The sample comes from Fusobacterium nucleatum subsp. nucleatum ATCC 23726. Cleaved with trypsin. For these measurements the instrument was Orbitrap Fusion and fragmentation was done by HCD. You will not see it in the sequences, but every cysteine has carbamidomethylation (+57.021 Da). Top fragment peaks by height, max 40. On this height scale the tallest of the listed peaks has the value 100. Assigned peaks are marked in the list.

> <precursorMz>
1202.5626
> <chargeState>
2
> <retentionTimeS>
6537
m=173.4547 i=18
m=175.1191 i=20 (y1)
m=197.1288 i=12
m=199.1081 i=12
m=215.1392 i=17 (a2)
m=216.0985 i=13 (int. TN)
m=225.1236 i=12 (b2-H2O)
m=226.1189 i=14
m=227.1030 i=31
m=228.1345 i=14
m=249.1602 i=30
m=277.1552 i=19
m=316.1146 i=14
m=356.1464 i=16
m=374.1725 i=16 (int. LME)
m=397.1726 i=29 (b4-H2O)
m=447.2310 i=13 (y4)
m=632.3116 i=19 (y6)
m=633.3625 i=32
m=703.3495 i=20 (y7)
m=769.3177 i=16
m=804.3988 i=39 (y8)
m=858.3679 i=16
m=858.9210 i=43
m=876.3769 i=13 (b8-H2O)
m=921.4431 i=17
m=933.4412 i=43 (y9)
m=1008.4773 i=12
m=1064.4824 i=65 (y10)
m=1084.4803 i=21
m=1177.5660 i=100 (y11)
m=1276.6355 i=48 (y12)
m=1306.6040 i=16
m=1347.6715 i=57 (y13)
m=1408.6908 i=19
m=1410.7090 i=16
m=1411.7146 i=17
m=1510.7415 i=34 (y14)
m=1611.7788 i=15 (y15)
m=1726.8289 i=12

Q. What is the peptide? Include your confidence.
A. ELGDYTNTYAVLMETANASQGR
How sure: 99%

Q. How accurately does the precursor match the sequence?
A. m/z calculated: 1202.5579. Resulting error: +3.9 ppm.

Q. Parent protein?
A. Succinylglutamate desuccinylase/aspartoacylase family protein (HMPREF0397_1613, D5REH8), residues 265 to 286.

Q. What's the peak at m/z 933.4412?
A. Peak m/z 933.4412 -> y9: the last 9 residues (ETANASQGR), charge 1+.

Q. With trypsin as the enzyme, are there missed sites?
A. It has none.